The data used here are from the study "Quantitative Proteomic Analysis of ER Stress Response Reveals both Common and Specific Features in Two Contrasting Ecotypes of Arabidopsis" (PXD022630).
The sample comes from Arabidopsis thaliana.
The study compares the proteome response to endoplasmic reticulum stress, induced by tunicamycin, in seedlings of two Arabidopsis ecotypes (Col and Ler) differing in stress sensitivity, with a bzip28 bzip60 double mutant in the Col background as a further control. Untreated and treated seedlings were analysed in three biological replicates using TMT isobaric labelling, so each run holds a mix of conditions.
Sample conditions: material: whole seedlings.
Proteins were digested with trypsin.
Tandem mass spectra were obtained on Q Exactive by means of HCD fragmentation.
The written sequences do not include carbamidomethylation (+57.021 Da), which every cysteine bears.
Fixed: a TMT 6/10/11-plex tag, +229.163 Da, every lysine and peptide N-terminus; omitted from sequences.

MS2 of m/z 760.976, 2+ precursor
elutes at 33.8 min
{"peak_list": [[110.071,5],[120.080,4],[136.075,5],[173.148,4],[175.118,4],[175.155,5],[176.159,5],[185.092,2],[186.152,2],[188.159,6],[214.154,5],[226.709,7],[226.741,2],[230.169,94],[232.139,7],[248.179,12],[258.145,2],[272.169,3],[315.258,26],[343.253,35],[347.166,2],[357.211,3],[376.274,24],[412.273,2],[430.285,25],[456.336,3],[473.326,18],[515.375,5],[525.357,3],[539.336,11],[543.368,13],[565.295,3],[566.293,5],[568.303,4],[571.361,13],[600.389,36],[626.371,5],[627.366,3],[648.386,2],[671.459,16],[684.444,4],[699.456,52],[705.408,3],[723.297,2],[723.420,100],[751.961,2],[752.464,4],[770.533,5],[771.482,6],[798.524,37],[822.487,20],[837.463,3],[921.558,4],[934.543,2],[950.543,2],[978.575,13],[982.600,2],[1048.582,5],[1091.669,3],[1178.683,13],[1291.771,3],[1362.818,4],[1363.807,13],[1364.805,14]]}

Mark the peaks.
y1 +K at 376.274; y2 +Y at 539.336; y3 +S at 626.371; y4 +P at 723.420; y5 +V at 822.487; y6 +V at 921.558; y7 +G at 978.575; y8 +L at 1091.669; y9 +S at 1178.683; b1 +I at 343.253; b2 +S at 430.285; b3 +L at 543.368; b4 +G at 600.389; b5 +V at 699.456; b6 +V at 798.524; b8 +PS at 982.600; y4-H2O at 705.408; b2-H2O at 412.273; b3-H2O at 525.357; a1 at 315.258; a3 at 515.375; a5 at 671.459; a6 at 770.533; precursor-H2O 2+ at 751.961; precursor-NH3 2+ at 752.464; int. PS at 185.092; int. SLG at 258.145; int. SLGV at 357.211; Y immonium at 136.075; cleaved tag at 230.169; y3 M+1 at 627.366

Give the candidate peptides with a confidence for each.
ISLGVVPSYK (99%)

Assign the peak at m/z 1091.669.
That's y8 at m/z 1091.669, in other words the last 8 residues (LGVVPSYK), charge 1+.

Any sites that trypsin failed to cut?
It has none.

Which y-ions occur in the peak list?
y1, y2, y3, y4, y5, y6, y7, y8 and y9.

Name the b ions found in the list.
b1, b2, b3, b4, b5, b6 and b8.